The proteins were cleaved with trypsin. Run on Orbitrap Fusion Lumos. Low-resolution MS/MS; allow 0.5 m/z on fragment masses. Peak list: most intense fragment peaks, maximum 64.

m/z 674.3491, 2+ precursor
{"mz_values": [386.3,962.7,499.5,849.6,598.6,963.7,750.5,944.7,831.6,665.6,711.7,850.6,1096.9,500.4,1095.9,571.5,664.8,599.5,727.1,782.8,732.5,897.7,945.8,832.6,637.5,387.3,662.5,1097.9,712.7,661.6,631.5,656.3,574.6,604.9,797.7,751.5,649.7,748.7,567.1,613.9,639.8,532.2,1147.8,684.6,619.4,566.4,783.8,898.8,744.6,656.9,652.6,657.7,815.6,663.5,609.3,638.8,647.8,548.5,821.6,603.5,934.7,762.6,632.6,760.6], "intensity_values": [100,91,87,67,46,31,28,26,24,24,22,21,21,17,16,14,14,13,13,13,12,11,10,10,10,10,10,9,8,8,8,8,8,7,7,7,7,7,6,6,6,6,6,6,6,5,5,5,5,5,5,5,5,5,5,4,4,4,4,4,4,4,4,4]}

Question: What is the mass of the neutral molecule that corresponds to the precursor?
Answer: 1346.684 Da, from (m/z − 1.00728) × 2.

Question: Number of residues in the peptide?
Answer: 13 residues long.

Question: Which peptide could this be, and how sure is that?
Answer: AESYDALVIPGGR
Assignment confidence: 99%
Next best: n/a

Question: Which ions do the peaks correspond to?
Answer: 386.3: y4, 387.3: y4 isotope, 499.5: y5, 500.4: y5 isotope, 548.5: b5-H2O, 566.4: b5, 574.6: y11++, 598.6: y6, 599.5: y6 isotope, 619.4: b6-H2O, 637.5: b6, 665.6: prec-H2O++, 711.7: y7, 712.7: y7 isotope, 732.5: b7-H2O, 750.5: b7, 751.5: b7 isotope, 782.8: y8, 783.8: y8 isotope, 821.6: a8, 831.6: b8-H2O, 832.6: b8-H2O isotope, 849.6: b8, 850.6: b8 isotope, 897.7: y9, 898.8: y9 isotope, 934.7: a9, 944.7: b9-H2O, 945.8: b9-H2O isotope, 962.7: b9, 963.7: b9 isotope, 1147.8: y11